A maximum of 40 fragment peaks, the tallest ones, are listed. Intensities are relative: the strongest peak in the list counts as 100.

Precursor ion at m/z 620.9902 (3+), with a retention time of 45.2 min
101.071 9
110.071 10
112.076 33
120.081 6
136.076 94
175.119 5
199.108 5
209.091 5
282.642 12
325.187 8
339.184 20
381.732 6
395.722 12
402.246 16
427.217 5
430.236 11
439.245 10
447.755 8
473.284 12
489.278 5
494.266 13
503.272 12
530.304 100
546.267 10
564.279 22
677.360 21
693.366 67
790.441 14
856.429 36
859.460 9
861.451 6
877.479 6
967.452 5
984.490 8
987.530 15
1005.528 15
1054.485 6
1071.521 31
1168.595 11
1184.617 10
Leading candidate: [Acetyl]-PSLSHLLSQYYGAGVAR
Chance of being right: 0.99
Competing matches: none found
Modified residues: acetylation on the N-terminus
Chemical formula: C84H129N23O25
Calculated mass: 1859.9530 Da
Error: -2.3 ppm
Bond coverage: 12 of 16
Protein match: N-acetylmuramoyl-L-alanine amidase (PGLYRP2, Q96PD5)
Position in protein: 294-310
Taxon: Homo sapiens
Observed mass: 1859.949 Da
Order not shown by the fragments: S2-S4, G14-A16
Fragment assignments:
m/z 101.071: immonium Q
m/z 110.071: immonium H
m/z 112.076: a1
m/z 136.076: immonium Y
m/z 175.119: y1
m/z 199.108: a2
m/z 209.091: b2-H2O
m/z 282.642: b5++
m/z 339.184: b6++
m/z 395.722: b7++
m/z 402.246: y4
m/z 427.217: b4
m/z 430.236: b8-H2O++
m/z 439.245: b8++
m/z 473.284: y5
m/z 494.266: b9-H2O++
m/z 503.272: b9++
m/z 530.304: y6
m/z 546.267: b5-H2O
m/z 564.279: b5
m/z 677.360: b6
m/z 693.366: y7
m/z 790.441: b7
m/z 856.429: y8
m/z 859.460: b8-H2O
m/z 861.451: y16++
m/z 877.479: b8
m/z 967.452: y9-NH3
m/z 984.490: y9
m/z 987.530: b9-H2O
m/z 1005.528: b9
m/z 1054.485: y10-NH3
m/z 1071.521: y10
m/z 1168.595: b10
m/z 1184.617: y11

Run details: The sample under study is from Homo sapiens. The protein sample was treated with trypsin for digestion. Fragmentation = HCD.